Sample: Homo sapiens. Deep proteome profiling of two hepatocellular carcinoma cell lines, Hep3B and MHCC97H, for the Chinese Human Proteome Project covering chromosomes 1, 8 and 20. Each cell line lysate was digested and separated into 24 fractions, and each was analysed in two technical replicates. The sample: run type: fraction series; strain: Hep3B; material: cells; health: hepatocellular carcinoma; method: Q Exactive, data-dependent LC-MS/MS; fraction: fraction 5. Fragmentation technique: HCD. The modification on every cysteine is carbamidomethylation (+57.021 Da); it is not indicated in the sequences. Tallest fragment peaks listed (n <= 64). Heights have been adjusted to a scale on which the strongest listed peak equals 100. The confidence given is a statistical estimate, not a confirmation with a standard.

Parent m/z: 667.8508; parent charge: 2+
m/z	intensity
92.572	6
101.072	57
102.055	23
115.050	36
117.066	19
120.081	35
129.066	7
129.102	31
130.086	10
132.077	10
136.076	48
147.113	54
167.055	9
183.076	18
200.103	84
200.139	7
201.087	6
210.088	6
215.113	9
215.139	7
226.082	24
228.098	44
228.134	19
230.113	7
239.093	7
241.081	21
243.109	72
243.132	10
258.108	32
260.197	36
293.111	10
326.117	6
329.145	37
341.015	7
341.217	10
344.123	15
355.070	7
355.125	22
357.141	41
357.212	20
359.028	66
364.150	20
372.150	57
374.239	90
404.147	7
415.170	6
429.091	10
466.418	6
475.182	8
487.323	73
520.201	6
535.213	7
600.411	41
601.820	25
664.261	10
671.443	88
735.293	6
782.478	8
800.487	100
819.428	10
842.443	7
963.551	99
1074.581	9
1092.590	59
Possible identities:
1. [Carbamyl]-AQEYEALLNIK (99%)
Explained intensity: 71%
Bond coverage: 10 of 10
Protein: Keratin, type I cytoskeletal 18 (KRT18, P05783)
Neutral mass: 1333.687 Da
Fragment ions: imm. Q = 101.072, imm. E = 102.055, b(1) = 115.050, y(1)-H2O = 129.102, y(1)-NH3 = 130.086, imm. Y = 136.076, y(1) = 147.113, int. EA-H2O = 183.076, int. LN-CO = 200.139, int. EA = 201.087, a(2) = 215.113, b(2)-NH3 = 226.082, int. LN = 228.134, int. QE-CO = 230.113, b(2) = 243.109, int. QE = 258.108, y(2) = 260.197, int. EY = 293.111, int. LLN = 341.217, b(3)-NH3 = 355.125, y(3)-NH3 = 357.212, int. YEA = 364.150, b(3) = 372.150, y(3) = 374.239, y(4) = 487.323, b(4) = 535.213, y(5) = 600.411, y(10)-H2O^2 = 601.820, b(5) = 664.261, y(6) = 671.443, b(6) = 735.293, y(7)-H2O = 782.478, y(7) = 800.487, y(8) = 963.551, y(9)-H2O = 1074.581, y(9) = 1092.590